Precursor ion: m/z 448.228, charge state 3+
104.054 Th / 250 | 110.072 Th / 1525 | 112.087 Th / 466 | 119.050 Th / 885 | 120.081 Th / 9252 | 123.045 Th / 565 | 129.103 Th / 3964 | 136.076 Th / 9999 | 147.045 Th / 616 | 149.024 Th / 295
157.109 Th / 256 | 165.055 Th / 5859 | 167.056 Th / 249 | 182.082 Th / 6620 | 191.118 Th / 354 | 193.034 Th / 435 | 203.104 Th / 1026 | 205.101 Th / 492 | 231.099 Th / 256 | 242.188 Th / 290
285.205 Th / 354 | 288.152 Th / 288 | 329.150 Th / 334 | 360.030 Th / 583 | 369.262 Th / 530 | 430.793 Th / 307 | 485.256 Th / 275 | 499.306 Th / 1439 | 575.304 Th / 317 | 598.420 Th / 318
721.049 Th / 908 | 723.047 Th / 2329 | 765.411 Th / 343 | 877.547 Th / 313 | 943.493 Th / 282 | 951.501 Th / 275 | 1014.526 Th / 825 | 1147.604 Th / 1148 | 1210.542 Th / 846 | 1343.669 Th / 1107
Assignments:
182.082: y1 +Y
329.150: y2 +F
242.188: b2 +KL
943.493: b8
1014.526: b9 +A
203.104: TE-28 internal
231.099: TE internal
120.081: imm F
136.076: imm Y
Candidate peptides: {"KLKNDNTEAFY": "high"}
Mods: none | Molecular formula: C60H91N15O20 | Share of listed intensity explained: 51% | Bond coverage: 4 of 10 | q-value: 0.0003 | Source protein: DnaJ homolog subfamily C member 3 (DNAJC3, Q13217) | Position in protein: 216-226 | Protein's organism: Homo sapiens | Neutral mass: 1341.662 Da | Order not shown by the fragments: K1-L2, K3-E8

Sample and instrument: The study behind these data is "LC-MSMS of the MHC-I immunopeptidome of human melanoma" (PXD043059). This one is from Homo sapiens. Recorded for this sample: extract: MHC class I immunoprecipitated peptides. Peptides analyzed as is, no protease digest. Instrument for these spectra: orbitrap.